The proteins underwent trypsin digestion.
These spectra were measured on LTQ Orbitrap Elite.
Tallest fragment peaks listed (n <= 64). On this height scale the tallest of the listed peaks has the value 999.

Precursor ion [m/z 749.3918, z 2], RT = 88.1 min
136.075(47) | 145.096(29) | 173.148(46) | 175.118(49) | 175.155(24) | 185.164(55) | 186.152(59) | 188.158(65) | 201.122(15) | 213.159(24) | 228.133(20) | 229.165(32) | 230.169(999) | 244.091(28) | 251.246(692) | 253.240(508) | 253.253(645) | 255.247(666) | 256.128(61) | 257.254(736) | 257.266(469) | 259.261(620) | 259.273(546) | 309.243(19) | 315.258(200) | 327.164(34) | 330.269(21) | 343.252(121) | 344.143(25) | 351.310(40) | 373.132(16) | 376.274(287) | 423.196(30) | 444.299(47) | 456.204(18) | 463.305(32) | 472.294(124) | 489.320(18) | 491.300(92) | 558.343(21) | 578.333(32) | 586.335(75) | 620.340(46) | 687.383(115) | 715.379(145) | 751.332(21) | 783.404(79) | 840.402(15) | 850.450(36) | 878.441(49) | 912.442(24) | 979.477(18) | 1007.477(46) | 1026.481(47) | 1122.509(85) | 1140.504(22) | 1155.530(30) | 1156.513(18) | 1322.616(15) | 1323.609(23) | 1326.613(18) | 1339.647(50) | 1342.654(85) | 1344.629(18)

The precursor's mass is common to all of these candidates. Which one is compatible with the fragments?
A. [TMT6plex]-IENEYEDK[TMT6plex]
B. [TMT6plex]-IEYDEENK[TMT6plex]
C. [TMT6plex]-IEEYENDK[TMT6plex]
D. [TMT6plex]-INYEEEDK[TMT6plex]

Chosen: A ([TMT6plex]-IENEYEDK[TMT6plex]). The matched b and y ions number 14 for A, 6 for B, 8 for C and 8 for D.

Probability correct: 99%
Peaks accounted for: 230.169 tag ion; 376.274 y1; 315.258 a1; 715.379 b4; 472.294 b2; 343.252 b1; 687.383 a4; 491.300 y2; 1122.509 b7; 783.404 y4; 586.335 b3; 878.441 b5; 136.075 Y immonium; 444.299 a2; 1026.481 y6; 620.340 y3; 1007.477 b6; 850.450 a5; 1155.530 y7; 912.442 y5; 558.343 a3